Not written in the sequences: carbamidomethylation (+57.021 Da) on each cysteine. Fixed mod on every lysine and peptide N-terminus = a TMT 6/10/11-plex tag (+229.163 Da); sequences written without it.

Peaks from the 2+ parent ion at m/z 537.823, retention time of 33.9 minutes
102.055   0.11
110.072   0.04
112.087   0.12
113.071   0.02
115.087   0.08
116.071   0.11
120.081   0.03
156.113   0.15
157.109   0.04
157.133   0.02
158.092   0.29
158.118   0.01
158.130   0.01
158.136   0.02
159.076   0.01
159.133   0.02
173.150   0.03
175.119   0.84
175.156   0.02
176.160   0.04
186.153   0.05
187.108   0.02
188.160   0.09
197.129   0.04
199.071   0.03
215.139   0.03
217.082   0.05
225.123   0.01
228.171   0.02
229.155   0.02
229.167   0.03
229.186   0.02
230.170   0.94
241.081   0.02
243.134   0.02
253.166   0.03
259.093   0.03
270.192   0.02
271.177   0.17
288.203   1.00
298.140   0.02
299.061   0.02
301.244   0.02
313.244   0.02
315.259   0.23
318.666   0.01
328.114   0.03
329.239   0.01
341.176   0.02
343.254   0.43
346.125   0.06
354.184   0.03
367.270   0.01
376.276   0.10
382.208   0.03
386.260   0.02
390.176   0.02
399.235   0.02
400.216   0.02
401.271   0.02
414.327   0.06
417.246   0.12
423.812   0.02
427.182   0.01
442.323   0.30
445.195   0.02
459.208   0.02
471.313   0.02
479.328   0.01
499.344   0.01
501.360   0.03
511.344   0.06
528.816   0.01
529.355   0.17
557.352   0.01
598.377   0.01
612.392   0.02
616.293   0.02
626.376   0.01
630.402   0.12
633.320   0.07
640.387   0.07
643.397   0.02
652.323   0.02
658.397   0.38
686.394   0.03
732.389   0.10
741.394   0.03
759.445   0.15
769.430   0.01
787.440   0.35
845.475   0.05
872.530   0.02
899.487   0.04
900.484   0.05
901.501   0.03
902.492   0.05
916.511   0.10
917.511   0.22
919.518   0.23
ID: LVSEELR (near certain, 99%)
Modifications: only the fixed ones; Matched intensity: 74%; Bonds covered: 6 of 6; Species: Mus musculus; Order not shown by the fragments: none
Peak assignments: E immonium (102.055) | R-NH3 immonium (112.087) | y1-H2O (157.109) | y1-NH3 (158.092) | y1 (175.119) | int. VS (187.108) | int. SE-H2O (199.071) | int. EL-CO (215.139) | int. SE (217.082) | int. EL-H2O (225.123) | tag ion (230.170) | int. EE-H2O (241.081) | int. EL (243.134) | int. EE (259.093) | y2-H2O (270.192) | y2-NH3 (271.177) | y2 (288.203) | a1 (315.259) | int. SEE-H2O (328.114) | b1 (343.254) | int. SEE (346.125) | y3-H2O (399.235) | y3-NH3 (400.216) | a2 (414.327) | y3 (417.246) | b2 (442.323) | int. VSEE (445.195) | int. SEEL (459.208) | a3 (501.360) | b3-H2O (511.344) | p-H2O^2 (528.816) | b3 (529.355) | y5-NH3 (616.293) | a4 (630.402) | y5 (633.320) | b4-H2O (640.387) | b4 (658.397) | y6 (732.389) | a5 (759.445) | b5-H2O (769.430) | b5 (787.440)

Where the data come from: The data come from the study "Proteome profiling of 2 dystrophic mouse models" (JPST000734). Sample species: Mus musculus. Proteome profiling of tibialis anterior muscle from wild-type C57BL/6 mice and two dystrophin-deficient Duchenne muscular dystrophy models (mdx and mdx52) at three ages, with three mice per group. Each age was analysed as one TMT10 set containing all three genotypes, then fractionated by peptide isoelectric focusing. Peptides were generated by digestion with trypsin. Instrument: Q Exactive; fragmentation: HCD.